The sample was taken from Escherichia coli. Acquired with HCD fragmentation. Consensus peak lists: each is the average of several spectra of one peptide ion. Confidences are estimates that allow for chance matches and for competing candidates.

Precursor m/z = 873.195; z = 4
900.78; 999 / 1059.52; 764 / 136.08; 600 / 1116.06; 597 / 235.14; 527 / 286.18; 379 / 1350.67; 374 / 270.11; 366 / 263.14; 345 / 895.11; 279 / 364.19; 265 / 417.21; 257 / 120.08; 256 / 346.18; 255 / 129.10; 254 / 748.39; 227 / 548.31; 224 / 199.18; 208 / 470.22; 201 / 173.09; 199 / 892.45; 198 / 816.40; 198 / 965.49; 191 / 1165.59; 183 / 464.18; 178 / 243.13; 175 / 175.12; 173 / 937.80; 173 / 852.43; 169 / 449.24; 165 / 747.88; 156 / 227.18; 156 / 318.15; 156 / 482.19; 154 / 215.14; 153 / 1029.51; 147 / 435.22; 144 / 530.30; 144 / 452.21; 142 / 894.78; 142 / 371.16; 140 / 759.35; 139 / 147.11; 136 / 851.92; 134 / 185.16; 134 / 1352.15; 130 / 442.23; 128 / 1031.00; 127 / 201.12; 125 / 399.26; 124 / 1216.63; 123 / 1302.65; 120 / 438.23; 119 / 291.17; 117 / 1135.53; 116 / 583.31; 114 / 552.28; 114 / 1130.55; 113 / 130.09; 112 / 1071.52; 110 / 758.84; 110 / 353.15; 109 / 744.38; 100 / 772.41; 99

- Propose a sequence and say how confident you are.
  1. VYTALLEPGDTVLGMNLAHGGHLTHGSPVNFSGK (0.98)

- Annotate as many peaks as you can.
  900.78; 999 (y27³⁺) / 1059.52; 764 (?) / 136.08; 600 (immonium Y) / 1116.06; 597 (y22²⁺) / 235.14; 527 (a2) / 286.18; 379 (TAL internal) / 1350.67; 374 (y27²⁺) / 270.11; 366 (PGD internal) / 263.14; 345 (b2) / 895.11; 279 (?) / 364.19; 265 (b3) / 417.21; 257 (b4-H2O) / 120.08; 256 (immonium F) / 346.18; 255 (b3-H2O) / 129.10; 254 (y1-H2O) / 748.39; 227 (y7) / 548.31; 224 (b5) / 199.18; 208 (LL-CO internal) / 470.22; 201 (PGDTV internal) / 173.09; 199 (TA internal) / 892.45; 198 (y9) / 816.40; 198 (y16²⁺) / 965.49; 191 (y19²⁺) / 1165.59; 183 (y23²⁺) / 464.18; 178 (?) / 243.13; 175 (LE internal) / 175.12; 173 (?) / 937.80; 173 (?) / 852.43; 169 (y17²⁺ iso1) / 449.24; 165 (YTAL internal) / 747.88; 156 (y15²⁺) / 227.18; 156 (LL internal) / 318.15; 156 (?) / 482.19; 154 (?) / 215.14; 153 (LT internal) / 1029.51; 147 (y10) / 435.22; 144 (b4) / 530.30; 144 (b5-H2O) / 452.21; 142 (?) / 894.78; 142 (?) / 371.16; 140 (PGDT internal) / 759.35; 139 (?) / 147.11; 136 (y1) / 851.92; 134 (y17²⁺) / 185.16; 134 (?) / 1352.15; 130 (?) / 442.23; 128 (?) / 1031.00; 127 (y20²⁺) / 201.12; 125 (TV internal) / 399.26; 124 (TALL internal) / 1216.63; 123 (?) / 1302.65; 120 (?) / 438.23; 119 (y4) / 291.17; 117 (y3) / 1135.53; 116 (?) / 583.31; 114 (PGDTVL internal) / 552.28; 114 (y5) / 1130.55; 113 (y11) / 130.09; 112 (y1-NH3) / 1071.52; 110 (?) / 758.84; 110 (?) / 353.15; 109 (?) / 744.38; 100 (y22³⁺) / 772.41; 99 (?)

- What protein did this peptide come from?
  Serine hydroxymethyltransferase (glyA, P0A825), residues 105 to 138.

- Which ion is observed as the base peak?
  m/z 900.78 is labelled y27³⁺, which refers to the last 27 residues (PGDTVLGMNLAHGGHLTHGSPVNFSGK), charge 3+.

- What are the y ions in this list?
  y1, y3, y4, y5, y7, y9, y10, y11, y15, y16, y17, y19, y20, y22, y23 and y27.